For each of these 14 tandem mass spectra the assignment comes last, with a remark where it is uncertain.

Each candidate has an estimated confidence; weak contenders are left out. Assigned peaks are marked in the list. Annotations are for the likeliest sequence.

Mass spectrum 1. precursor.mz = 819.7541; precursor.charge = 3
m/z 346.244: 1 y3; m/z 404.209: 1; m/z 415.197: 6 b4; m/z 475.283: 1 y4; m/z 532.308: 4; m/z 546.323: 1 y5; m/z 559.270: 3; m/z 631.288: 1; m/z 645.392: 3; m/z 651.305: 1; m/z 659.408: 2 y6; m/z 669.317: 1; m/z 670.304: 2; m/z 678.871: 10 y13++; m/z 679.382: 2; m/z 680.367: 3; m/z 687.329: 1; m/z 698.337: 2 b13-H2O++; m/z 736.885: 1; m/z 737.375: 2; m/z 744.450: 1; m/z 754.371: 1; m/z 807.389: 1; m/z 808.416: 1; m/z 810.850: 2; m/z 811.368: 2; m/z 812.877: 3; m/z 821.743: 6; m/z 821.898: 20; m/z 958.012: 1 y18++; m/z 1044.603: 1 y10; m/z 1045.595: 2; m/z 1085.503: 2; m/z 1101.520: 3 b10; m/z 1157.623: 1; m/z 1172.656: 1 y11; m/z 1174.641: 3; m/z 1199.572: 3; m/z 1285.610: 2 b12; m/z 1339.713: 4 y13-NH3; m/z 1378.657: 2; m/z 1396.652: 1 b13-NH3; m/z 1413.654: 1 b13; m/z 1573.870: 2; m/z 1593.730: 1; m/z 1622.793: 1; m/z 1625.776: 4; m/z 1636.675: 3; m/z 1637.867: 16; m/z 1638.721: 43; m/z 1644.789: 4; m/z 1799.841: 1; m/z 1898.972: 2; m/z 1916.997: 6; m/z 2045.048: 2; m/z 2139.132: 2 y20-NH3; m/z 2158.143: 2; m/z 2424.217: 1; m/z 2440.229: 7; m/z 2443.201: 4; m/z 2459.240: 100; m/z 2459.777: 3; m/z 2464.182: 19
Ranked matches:
- N[Ammonia-loss]GFIQSLKDDPSQSANLLAEAKK	0.30
- NGFIQ[Ammonia-loss]SLKDDPSQSANLLAEAKK	0.10
These differ only in where the modification sits.

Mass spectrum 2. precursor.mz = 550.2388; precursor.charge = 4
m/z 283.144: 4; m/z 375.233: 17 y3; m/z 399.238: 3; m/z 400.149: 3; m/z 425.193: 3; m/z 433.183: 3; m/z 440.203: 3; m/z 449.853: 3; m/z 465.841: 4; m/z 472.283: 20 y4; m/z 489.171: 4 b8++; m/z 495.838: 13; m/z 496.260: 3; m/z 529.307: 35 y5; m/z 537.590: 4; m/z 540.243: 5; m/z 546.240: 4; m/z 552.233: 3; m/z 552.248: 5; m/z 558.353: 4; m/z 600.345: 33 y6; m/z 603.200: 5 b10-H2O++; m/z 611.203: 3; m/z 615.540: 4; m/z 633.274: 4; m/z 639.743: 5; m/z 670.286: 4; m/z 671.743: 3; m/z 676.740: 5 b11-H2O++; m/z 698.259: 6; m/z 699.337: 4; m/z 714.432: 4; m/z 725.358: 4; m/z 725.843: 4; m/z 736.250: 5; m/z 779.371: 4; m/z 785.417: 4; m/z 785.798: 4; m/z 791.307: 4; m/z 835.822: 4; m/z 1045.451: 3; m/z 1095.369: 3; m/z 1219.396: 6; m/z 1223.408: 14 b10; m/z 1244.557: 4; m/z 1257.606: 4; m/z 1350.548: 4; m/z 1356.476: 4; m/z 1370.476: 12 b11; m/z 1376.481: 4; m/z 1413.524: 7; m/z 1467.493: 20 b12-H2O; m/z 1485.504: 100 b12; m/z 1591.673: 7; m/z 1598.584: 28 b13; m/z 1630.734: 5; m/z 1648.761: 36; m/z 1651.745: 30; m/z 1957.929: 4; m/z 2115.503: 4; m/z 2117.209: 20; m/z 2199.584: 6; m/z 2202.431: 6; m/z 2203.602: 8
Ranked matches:
- EHINLGC[Carbamidomethyl]DMDFDIAGPSIR with a calcium ion in place of two protons (+37.947 Da) (unlocalised)	0.40

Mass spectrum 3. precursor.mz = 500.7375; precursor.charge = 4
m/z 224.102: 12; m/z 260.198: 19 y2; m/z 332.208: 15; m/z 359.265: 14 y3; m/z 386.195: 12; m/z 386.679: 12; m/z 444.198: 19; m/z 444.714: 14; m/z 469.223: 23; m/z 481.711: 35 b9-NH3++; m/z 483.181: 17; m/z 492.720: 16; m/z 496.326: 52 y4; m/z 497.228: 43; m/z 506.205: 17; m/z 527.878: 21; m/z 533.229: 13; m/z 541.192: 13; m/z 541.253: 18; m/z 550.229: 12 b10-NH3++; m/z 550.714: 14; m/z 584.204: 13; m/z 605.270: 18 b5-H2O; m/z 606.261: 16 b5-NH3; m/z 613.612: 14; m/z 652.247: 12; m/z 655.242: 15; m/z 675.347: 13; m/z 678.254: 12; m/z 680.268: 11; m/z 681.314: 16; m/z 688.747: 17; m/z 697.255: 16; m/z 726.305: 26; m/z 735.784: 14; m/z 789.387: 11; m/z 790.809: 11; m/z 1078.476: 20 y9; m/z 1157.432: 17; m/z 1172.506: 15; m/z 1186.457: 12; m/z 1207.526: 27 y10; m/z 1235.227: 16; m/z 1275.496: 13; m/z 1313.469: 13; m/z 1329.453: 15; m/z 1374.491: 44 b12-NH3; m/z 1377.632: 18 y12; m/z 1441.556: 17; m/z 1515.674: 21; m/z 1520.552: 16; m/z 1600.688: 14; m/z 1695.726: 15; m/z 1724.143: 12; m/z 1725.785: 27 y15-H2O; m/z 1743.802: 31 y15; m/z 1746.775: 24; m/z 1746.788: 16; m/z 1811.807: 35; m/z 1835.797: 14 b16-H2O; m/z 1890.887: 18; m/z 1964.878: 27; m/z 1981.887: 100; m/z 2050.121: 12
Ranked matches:
- QQTQHAVEGDC[Carbamidomethyl]DIHVLK + a sodium ion in place of a proton (+21.982 Da) (site open)	0.40

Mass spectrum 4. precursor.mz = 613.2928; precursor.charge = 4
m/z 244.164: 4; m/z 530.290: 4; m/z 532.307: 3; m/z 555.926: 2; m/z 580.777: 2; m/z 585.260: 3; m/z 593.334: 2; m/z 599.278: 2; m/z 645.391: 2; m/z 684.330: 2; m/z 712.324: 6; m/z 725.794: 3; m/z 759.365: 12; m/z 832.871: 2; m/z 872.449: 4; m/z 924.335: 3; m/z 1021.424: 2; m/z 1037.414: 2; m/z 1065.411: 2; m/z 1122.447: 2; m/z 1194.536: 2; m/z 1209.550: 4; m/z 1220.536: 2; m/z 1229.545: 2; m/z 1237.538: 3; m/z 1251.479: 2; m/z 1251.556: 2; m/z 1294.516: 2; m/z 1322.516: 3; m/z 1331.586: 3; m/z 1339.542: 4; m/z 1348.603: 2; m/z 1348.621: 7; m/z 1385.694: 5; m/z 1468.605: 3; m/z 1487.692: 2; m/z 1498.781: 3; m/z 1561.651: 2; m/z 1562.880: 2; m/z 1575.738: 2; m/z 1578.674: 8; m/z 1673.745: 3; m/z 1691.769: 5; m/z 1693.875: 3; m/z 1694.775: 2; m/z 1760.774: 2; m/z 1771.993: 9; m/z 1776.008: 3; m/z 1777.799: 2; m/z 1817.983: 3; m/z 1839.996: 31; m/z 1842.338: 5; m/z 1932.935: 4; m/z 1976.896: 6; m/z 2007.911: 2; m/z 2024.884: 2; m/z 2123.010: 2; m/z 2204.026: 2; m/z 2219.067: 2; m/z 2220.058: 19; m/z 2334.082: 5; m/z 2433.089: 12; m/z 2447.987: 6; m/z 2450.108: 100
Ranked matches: unknown

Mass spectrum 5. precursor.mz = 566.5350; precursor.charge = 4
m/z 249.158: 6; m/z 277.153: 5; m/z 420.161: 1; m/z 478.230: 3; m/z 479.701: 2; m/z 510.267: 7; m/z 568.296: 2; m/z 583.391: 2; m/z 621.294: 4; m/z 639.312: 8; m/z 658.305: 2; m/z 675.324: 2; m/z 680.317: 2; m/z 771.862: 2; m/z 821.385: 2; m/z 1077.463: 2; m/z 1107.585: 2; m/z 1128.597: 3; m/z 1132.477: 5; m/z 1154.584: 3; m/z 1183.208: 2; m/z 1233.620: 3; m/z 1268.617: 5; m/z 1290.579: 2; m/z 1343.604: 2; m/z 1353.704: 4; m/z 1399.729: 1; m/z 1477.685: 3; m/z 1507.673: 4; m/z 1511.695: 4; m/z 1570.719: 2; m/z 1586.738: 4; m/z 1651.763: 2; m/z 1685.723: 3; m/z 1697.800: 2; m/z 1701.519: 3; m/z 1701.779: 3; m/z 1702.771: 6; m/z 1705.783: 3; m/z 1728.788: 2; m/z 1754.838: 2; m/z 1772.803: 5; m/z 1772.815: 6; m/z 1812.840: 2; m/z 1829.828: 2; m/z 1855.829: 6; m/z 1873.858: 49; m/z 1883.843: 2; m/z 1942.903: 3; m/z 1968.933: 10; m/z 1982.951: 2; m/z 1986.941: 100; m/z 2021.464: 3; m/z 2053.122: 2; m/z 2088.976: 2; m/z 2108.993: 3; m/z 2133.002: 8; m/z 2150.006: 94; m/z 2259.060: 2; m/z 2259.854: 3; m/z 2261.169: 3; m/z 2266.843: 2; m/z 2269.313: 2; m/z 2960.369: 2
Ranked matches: none found

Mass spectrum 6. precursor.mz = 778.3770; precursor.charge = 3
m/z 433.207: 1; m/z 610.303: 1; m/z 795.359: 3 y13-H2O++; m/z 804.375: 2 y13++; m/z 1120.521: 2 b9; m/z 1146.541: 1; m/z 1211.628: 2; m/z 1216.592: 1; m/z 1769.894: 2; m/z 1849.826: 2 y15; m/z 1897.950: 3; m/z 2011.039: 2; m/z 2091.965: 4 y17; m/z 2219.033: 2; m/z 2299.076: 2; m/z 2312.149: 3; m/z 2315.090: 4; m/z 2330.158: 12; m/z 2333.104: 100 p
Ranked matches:
- IQEIIEQLDVTTSEYEKEK, carrying a potassium ion in place of a proton (+37.956 Da) at an undetermined site	0.40

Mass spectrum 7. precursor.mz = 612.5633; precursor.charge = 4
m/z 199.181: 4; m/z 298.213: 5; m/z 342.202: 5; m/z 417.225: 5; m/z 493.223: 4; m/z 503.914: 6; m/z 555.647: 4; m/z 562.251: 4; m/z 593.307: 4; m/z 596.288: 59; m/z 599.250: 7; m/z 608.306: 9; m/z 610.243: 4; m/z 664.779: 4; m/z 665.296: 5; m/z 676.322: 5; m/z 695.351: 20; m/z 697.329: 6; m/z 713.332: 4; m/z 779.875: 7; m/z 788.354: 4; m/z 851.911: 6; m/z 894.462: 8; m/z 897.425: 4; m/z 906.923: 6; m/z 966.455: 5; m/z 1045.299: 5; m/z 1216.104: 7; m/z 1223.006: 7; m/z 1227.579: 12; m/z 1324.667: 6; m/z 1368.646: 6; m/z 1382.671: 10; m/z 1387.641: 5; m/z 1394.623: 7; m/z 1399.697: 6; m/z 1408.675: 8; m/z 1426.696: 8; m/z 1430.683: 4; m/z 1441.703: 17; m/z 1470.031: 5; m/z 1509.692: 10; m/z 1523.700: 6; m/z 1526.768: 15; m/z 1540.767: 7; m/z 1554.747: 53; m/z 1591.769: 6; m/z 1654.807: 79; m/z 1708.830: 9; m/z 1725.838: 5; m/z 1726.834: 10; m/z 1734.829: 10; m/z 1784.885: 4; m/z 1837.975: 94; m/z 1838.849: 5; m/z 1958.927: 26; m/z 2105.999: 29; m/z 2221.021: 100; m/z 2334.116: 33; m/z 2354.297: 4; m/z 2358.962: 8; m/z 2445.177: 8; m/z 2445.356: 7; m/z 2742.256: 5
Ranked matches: no reliable match

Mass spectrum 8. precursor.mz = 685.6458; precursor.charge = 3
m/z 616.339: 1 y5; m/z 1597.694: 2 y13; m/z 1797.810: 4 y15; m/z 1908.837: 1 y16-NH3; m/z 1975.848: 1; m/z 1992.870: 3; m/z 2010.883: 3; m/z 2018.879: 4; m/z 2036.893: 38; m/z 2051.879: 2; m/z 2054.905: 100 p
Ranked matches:
- EQSLDALQTHYDELQAR with a potassium ion in place of a proton (+37.956 Da) (unlocalised)	0.40

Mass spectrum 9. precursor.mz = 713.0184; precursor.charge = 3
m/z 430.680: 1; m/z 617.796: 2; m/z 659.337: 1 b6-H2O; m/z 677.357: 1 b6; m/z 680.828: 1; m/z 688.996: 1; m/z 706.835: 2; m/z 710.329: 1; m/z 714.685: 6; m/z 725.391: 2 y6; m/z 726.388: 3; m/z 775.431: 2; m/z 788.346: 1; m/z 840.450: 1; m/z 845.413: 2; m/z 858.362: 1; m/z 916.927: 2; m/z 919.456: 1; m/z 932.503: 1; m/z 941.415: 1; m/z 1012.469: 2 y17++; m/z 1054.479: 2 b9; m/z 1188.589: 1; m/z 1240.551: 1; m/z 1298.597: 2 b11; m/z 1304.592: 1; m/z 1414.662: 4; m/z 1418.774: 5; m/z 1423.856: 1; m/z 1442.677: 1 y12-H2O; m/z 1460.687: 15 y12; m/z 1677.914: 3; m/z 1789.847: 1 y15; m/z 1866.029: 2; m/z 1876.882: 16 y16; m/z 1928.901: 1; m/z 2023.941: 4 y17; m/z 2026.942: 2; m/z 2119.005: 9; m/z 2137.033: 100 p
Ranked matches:
- LFSTLDPELMLNPENLPR, carrying a potassium ion in place of a proton (+37.956 Da) at an undetermined site	0.40

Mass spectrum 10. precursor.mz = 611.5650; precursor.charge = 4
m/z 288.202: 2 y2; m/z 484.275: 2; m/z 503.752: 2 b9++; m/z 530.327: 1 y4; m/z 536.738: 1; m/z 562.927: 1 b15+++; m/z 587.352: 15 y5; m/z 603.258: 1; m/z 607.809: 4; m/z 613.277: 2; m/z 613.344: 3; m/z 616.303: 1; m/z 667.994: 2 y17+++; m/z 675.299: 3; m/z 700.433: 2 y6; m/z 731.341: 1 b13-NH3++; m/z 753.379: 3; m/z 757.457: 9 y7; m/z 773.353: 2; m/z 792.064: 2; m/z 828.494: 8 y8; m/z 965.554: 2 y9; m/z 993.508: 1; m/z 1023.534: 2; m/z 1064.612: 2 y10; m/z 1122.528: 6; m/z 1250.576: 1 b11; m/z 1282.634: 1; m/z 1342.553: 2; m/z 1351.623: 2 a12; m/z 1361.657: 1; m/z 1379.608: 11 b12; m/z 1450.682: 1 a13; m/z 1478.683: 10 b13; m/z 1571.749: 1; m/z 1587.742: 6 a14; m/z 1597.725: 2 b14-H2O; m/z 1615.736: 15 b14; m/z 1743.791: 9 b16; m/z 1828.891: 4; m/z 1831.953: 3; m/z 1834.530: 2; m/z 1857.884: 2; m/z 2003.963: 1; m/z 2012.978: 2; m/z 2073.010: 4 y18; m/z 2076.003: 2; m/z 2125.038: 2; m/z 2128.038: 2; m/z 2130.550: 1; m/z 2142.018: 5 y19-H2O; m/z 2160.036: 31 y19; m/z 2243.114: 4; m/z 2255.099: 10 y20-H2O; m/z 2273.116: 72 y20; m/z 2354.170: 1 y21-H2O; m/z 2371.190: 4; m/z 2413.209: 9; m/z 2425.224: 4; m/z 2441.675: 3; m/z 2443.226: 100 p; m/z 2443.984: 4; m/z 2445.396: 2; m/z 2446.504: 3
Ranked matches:
- AVLSAEQLRDEEVHAGLGELLR, carrying a potassium ion in place of a proton (+37.956 Da) at an undetermined site	0.90

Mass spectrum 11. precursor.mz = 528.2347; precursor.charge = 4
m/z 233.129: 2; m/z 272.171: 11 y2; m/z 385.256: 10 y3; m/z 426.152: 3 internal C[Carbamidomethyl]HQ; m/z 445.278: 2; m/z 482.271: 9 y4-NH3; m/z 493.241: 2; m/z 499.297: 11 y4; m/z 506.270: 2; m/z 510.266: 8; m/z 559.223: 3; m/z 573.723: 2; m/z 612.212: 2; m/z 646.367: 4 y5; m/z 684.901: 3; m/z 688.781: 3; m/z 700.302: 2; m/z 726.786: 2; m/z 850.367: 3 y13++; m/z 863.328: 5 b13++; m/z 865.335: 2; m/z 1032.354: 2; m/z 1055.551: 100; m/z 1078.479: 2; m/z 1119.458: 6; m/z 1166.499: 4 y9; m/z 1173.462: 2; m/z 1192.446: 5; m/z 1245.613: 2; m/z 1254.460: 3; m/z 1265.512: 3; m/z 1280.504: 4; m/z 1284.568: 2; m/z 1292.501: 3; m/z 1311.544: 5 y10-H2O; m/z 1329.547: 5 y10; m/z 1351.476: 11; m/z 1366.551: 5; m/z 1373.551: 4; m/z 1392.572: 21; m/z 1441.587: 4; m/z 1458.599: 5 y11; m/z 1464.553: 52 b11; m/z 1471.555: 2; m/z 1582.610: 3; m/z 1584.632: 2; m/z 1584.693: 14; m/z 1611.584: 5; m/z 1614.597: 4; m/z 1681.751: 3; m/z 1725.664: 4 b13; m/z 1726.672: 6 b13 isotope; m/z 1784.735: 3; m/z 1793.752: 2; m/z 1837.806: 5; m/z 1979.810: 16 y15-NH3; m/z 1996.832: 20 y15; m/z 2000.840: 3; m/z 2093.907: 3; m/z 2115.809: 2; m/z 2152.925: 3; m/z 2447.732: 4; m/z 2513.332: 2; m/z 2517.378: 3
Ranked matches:
- IC[Carbamidomethyl]HQIEYYFGDFNLPR, carrying a calcium ion in place of two protons (+37.947 Da) at an undetermined site	0.90

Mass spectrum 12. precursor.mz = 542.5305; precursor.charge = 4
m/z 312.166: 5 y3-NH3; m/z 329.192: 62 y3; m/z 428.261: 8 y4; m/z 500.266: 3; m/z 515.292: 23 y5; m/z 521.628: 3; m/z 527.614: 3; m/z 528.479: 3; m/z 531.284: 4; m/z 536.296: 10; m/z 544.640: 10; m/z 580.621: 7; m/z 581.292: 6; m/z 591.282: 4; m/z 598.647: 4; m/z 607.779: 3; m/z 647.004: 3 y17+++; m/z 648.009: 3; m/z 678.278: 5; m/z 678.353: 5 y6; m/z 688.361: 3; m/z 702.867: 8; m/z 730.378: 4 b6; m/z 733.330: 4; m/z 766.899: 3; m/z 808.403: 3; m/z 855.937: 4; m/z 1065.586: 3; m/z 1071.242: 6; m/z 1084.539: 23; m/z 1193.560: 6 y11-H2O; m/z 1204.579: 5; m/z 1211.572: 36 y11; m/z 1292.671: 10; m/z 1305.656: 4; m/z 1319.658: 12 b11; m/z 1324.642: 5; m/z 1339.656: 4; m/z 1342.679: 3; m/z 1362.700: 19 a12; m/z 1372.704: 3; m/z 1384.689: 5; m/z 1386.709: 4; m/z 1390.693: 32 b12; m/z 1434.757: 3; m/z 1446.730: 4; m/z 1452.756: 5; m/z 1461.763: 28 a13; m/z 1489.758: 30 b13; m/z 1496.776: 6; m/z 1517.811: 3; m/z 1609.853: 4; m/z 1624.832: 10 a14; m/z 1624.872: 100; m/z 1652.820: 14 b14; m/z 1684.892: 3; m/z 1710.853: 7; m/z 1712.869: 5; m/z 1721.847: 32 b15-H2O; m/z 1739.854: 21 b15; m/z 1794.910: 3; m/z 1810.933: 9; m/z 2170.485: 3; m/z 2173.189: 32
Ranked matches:
- DLEKPFLLPVEAVYSVPGR + a calcium ion in place of two protons (+37.947 Da) (site open)	0.90

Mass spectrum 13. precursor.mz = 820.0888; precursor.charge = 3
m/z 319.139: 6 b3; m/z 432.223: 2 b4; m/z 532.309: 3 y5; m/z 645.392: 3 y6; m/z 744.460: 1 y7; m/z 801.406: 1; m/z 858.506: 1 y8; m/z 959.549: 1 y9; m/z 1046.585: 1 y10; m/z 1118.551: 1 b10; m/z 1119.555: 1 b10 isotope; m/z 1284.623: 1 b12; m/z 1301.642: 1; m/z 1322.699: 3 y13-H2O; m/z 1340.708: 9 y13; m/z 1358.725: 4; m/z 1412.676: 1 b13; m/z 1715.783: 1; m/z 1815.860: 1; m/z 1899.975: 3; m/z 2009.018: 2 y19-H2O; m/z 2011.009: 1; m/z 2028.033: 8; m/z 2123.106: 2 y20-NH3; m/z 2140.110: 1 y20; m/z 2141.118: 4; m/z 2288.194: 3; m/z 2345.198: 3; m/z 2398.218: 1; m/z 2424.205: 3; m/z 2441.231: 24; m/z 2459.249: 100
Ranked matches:
- NGFIQSLKDDPS[Dehydrated]QSTNVLGEAKK	0.35

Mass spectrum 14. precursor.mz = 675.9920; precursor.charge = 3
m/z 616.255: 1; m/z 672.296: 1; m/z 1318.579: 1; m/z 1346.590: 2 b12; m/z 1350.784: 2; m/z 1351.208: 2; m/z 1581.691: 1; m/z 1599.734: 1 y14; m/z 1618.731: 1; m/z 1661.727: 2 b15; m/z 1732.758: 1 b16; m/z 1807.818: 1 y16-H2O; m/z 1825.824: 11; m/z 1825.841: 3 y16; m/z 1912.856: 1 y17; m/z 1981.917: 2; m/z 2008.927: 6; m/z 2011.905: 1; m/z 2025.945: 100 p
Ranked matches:
- LSPEPWTPETGLVTDAFK with a potassium ion in place of a proton (+37.956 Da) (unlocalised)	0.40

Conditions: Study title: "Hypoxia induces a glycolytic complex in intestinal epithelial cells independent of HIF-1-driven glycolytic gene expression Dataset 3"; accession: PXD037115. Sampled organism(s): Homo sapiens. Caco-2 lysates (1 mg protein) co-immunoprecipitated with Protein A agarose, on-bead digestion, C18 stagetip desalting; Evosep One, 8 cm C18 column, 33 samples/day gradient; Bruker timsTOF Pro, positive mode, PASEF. Cleaved with trypsin. Fragment m/z values are singly charged equivalents where a charge could be assigned, and as recorded otherwise.